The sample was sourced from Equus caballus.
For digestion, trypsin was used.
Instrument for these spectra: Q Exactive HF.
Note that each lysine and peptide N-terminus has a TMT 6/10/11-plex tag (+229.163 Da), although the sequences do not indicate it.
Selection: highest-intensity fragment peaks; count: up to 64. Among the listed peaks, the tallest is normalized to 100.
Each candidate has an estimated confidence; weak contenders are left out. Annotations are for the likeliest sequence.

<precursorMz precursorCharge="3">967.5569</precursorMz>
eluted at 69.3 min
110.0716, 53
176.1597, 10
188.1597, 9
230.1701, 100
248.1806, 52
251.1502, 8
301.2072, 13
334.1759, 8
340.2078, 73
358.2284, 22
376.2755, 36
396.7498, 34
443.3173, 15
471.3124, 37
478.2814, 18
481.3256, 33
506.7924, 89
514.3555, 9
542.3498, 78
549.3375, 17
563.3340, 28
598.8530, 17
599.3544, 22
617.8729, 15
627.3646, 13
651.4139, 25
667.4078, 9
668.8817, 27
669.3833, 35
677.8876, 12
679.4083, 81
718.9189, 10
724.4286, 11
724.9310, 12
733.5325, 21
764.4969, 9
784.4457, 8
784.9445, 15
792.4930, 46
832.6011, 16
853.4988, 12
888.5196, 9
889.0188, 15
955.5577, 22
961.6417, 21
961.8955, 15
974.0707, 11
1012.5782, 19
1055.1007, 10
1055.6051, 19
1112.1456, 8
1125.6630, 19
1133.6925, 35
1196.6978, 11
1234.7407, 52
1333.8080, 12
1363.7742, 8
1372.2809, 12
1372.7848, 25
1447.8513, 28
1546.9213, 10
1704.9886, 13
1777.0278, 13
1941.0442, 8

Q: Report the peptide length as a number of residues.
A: Residues: 22.

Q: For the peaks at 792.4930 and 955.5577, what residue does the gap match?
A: A residue mass of 163.0633, that of tyrosine (Y), matches the observed gap of 163.0647.

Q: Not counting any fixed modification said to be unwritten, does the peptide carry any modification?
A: No, nothing to report.

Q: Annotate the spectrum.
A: 376.2755 = y1, 733.5325 = y2, 832.6011 = y3, 961.6417 = y4, 481.3256 = y4++, 1133.6925 = y6, 1234.7407 = y7, 617.8729 = y7++, 1333.8080 = y8, 667.4078 = y8++, 1447.8513 = y9, 724.4286 = y9++, 1546.9213 = y10, 1704.9886 = y12, 888.5196 = y13++, 1055.1007 = y16++, 301.2072 = b1, 358.2284 = b2, 471.3124 = b3, 542.3498 = b4, 679.4083 = b5, 340.2078 = b5++, 792.4930 = b6, 396.7498 = b6++, 955.5577 = b7, 478.2814 = b7++, 1012.5782 = b8, 506.7924 = b8++, 1125.6630 = b9, 563.3340 = b9++, 1196.6978 = b10, 598.8530 = b10++, 627.3646 = b11++, 677.8876 = b12++, 784.4457 = b14++, 668.8817 = b12-H2O++, 443.3173 = a3, 514.3555 = a4, 651.4139 = a5, 764.4969 = a6, 961.8955 = precursor-NH3+++, 251.1502 = int(HL), 334.1759 = int(LYG), 110.0716 = immonium H, 230.1701 = tag ion, 599.3544 = b10++ isotope, 669.3833 = b12-H2O++ isotope, 724.9310 = y9++ isotope, 784.9445 = b14++ isotope, 889.0188 = y13++ isotope, 1055.6051 = y16++ isotope

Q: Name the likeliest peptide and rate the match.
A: AGLAHLYGIAGTVNVTGDEVKK
P(correct): 0.99

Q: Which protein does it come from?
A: Fructose-1,6-bisphosphatase isozyme 2 (FBP2, F6YTD3), residues 52 to 73 (shared; other genes: 1).

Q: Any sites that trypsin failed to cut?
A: The chain stayed uncut after K21, which makes 1.

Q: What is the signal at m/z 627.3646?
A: Ion b11++ is the peak at m/z 627.3646: the first 11 residues (AGLAHLYGIAG), charge 2+.

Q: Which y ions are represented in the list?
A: y1, y2, y3, y4, y6, y7, y8, y9, y10, y12, y13 and y16.